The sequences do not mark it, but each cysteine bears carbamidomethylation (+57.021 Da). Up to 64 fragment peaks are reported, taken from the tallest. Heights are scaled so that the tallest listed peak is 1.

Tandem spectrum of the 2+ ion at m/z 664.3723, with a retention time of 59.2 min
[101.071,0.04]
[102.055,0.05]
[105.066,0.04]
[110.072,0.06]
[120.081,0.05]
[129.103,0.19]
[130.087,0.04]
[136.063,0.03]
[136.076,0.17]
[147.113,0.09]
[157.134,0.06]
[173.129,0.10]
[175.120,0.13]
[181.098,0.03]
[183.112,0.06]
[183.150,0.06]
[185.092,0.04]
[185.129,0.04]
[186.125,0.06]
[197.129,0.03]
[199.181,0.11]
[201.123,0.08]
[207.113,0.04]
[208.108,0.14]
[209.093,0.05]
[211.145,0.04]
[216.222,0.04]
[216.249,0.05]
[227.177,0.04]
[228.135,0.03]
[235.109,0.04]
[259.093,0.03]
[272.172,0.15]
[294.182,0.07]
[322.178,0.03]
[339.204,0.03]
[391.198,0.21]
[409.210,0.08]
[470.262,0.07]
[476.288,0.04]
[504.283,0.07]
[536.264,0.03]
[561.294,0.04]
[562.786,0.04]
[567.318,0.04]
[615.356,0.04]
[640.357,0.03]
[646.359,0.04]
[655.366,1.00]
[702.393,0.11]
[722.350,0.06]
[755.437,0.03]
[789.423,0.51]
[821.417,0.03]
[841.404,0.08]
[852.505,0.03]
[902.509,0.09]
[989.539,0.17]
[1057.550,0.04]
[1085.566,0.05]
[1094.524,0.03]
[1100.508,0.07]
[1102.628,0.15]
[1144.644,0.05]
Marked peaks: 101.071 a1+ | 157.134 int LA-CO | 173.129 int IS-CO | 175.120 y1+ | 183.112 int IS-H2O | 183.150 int PI-CO | 185.129 int LA | 201.123 int IS | 208.108 b2-H2O+ | 209.093 b2-NH3+ | 211.145 int PI | 322.178 b3-NH3+ | 339.204 b3+ | 409.210 b4-NH3+ | 615.356 y5+ | 655.366 precursor-H2O++ | 702.393 y6+ | 789.423 y7+ | 902.509 y8+ | 989.539 y9+ | 1102.628 y10+
Match: QPISISSQQLAR
Confidence: high
Theoretical neutral mass: 1326.7256 Da
Intensity explained: 54%
Cleavages seen: 7 of 11
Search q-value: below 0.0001
Source protein: Carbonic anhydrase 13 (Ca13, Q9D6N1)
Species: Mus musculus

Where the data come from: Sample source (organism): Mus musculus. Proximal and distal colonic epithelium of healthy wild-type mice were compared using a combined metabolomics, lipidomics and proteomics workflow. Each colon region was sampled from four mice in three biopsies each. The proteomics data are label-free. Sample details: genotype: wild type; health: healthy. Proteolysis was carried out with trypsin. Acquisition: HCD on Q Exactive HF-X.